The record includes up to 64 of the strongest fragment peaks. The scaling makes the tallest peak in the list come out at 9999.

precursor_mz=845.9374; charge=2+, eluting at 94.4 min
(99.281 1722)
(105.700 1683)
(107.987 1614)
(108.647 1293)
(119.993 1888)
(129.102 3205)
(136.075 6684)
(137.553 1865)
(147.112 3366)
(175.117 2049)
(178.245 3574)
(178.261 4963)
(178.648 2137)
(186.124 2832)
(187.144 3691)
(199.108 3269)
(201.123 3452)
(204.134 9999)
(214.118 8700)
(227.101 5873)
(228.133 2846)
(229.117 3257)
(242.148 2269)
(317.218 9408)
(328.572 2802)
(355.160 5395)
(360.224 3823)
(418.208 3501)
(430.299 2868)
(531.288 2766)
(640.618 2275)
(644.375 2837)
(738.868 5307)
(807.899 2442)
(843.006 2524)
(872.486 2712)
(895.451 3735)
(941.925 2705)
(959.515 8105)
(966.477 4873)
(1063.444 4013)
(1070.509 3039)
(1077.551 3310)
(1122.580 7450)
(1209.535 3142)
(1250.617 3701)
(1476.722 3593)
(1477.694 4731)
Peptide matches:
- TLPEQYSDILLNER 0.99
Formula: C74H119N19O26
Mass error: +1.7 ppm
Share of listed intensity explained: 32%
Cleavages seen: 9 of 13
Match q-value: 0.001
Neutral mass: 1689.860 Da
Residues whose order the peaks leave open: T1-L2, P3-E4, D8-I9, N12-E13
Peak labels:
Imm-Y 136.075
y(1) 175.117
a(2) 187.144
int PEQ 355.160
y(3) 418.208
y(4) 531.288
y(5) 644.375
y(12)++ 738.868
y(7) 872.486
y(8) 959.515
y(9) 1122.580
y(10) 1250.617
y(12) 1476.722

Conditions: Sample details: organism: Saccharomyces cerevisiae. The proteins had been digested by trypsin. Fragmentation | HCD.